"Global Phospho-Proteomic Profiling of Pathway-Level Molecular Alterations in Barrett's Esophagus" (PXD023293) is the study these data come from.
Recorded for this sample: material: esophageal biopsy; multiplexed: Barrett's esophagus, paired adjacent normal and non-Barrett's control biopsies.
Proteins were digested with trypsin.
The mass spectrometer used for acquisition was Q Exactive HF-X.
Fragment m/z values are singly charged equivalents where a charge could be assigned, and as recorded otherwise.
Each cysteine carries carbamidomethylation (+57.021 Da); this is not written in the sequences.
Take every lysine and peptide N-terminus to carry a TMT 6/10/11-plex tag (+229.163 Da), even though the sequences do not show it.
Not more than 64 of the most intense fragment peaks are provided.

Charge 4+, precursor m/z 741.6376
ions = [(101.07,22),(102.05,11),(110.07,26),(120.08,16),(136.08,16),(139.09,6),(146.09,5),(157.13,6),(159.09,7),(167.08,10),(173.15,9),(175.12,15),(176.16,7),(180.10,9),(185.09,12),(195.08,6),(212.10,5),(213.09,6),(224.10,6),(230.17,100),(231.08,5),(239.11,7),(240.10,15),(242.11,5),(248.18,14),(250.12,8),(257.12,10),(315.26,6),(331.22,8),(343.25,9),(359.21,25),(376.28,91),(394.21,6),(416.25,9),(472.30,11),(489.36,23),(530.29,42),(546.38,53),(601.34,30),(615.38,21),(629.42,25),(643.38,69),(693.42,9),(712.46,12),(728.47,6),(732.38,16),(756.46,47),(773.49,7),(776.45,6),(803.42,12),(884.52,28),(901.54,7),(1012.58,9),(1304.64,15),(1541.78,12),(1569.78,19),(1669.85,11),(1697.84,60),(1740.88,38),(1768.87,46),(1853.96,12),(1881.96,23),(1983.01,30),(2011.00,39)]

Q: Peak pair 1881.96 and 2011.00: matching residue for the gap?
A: A difference of 129.04 is observed; it matches glutamate (E), residue mass 129.04.

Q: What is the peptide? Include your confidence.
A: EIEMASEERPPAQALEIM[+15.9949]M[+15.9949]GLK - 99%

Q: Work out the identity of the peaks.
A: [(101.07, "imm(Q)"), (102.05, "imm(E)"), (230.17, "whole tag"), (331.22, "a1"), (359.21, "b1"), (376.28, "y1"), (394.21, "PPAQ internal"), (472.30, "b2"), (489.36, "y2"), (546.38, "y3"), (601.34, "b3"), (629.42, "y4-CH4SO"), (693.42, "y4"), (732.38, "b4"), (776.45, "y5-CH4SO"), (803.42, "b5"), (1304.64, "b9"), (1541.78, "a12"), (1569.78, "b12"), (1669.85, "a13"), (1697.84, "b13"), (1740.88, "a14"), (1768.87, "b14"), (1853.96, "a15"), (1881.96, "b15"), (1983.01, "a16"), (2011.00, "b16")]

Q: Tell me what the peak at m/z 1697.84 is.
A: m/z 1697.84 is due to b13, that is, the first 13 residues (EIEMASEERPPAQ), charge 1+.

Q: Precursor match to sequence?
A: The mass error is -0.2 ppm, as the calculated m/z is 741.6378.

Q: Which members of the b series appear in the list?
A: b1, b2, b3, b4, b5, b9, b12, b13, b14, b15 and b16.